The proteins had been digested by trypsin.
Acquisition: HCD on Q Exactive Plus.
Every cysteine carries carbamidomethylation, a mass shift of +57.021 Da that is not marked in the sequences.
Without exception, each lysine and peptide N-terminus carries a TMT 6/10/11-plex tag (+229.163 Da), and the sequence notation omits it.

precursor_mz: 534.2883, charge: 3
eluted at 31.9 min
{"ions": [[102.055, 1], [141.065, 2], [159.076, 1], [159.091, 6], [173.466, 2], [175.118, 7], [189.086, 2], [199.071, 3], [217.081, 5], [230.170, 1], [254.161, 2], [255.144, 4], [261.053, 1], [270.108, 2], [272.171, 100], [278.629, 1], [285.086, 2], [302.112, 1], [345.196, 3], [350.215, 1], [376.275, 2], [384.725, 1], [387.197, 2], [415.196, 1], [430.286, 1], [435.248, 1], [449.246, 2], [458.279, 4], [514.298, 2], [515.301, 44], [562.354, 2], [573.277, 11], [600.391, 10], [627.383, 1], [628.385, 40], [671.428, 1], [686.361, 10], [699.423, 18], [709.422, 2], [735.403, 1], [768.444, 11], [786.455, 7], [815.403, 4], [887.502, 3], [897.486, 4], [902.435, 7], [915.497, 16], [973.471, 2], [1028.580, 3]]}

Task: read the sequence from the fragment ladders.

The precursor has m/z 534.2883 and charge 3+, which gives a neutral mass of 1599.843 Da.

y series from the C-terminal end, starting value H2O + H+ (19.018):
y1 175.118: +156.100 = R
y2 272.171: +97.053 = P
y3 387.197: +115.026 = D
y4 573.277: +186.080 = W
y5 686.361: +113.084 = L/I
y6 815.403: +129.042 = E
y7 902.435: +87.032 = S
y8 973.471: +71.036 = A
End of the y ladder to MH+: 627.38 = residues not identified by this step

With a proton (1.007) as the starting point, the b ladder from the N-terminus reads:
b1 345.196: +344.189 = D with the terminal +229.16
b2 458.279: +113.083 = L/I
b3 515.301: +57.022 = G
b4 628.385: +113.084 = L/I
b5 699.423: +71.038 = A
b6 786.455: +87.032 = S
b7 915.497: +129.042 = E
b8 1028.580: +113.083 = L/I

The match is the peptide DLGIASELWDPR. Its calculated mass is 1599.846 Da. The ladders do not distinguish L from I.

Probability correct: 99%
Peaks accounted for: {"y2": 272.171, "b3": 515.301, "b4": 628.385, "b5": 699.423, "b7": 915.497, "b6-H2O": 768.444, "y4": 573.277, "a4": 600.391, "y5": 686.361, "b6": 786.455, "y1": 175.118, "y7": 902.435, "imm W": 159.091, "int(SE)": 217.081, "b7-H2O": 897.486, "y2-NH3": 255.144, "b2": 458.279, "y6": 815.403, "b1": 345.196, "a7": 887.502, "int(SE-H2O)": 199.071, "b8": 1028.580, "y8": 973.471, "int(SE-CO)": 189.086, "y3": 387.197, "int(AS-H2O)": 141.065, "y2-H2O": 254.161, "imm E": 102.055, "a2": 430.286, "y4-NH3^2": 278.629, "a5": 671.428, "int(AS)": 159.076, "int(LWD)": 415.196, "int(WD)": 302.112, "cleaved tag": 230.170}